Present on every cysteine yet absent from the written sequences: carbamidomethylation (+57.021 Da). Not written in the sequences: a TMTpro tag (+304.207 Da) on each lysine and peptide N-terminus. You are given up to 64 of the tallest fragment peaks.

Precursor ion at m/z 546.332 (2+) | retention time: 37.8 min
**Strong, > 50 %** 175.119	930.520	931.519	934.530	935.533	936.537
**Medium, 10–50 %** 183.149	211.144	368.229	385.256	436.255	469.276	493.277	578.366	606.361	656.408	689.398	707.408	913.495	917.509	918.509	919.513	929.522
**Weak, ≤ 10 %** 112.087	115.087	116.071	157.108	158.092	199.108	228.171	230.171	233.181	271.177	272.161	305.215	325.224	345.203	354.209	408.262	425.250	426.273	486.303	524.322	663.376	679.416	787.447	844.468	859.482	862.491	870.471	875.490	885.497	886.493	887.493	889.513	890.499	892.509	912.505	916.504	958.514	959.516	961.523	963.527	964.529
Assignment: MGITPLR
ID confidence: very likely
Alternative assignments: MGLTPLR (long shot)
Mass alone cannot separate the I and L versions.
Modified residues: only the fixed ones; Molecular formula: C42[13C]7H87N11[15N]2O12S; Bond coverage: 5 of 6; Stretches of unproven order: P5-L6
Peaks accounted for (first sequence): 112.087 -> imm R-NH3, 157.108 -> y(1)-H2O, 158.092 -> y(1)-NH3, 175.119 -> y(1), 271.177 -> y(2)-NH3, 272.161 -> int GIT, 305.215 -> tag ion, 368.229 -> y(3)-NH3, 385.256 -> y(3), 408.262 -> a(1), 436.255 -> b(1), 469.276 -> y(4)-NH3, 486.303 -> y(4), 493.277 -> b(2), 578.366 -> a(3), 606.361 -> b(3), 656.408 -> y(6), 679.416 -> a(4), 689.398 -> b(4)-H2O, 707.408 -> b(4)

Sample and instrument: Material from Homo sapiens was analysed. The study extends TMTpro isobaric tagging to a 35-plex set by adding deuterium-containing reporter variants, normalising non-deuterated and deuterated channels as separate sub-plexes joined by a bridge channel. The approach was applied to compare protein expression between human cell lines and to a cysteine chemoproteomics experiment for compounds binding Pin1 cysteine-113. Sample details: material: cells. The digestion used trypsin. Tandem mass spectra were obtained by HCD.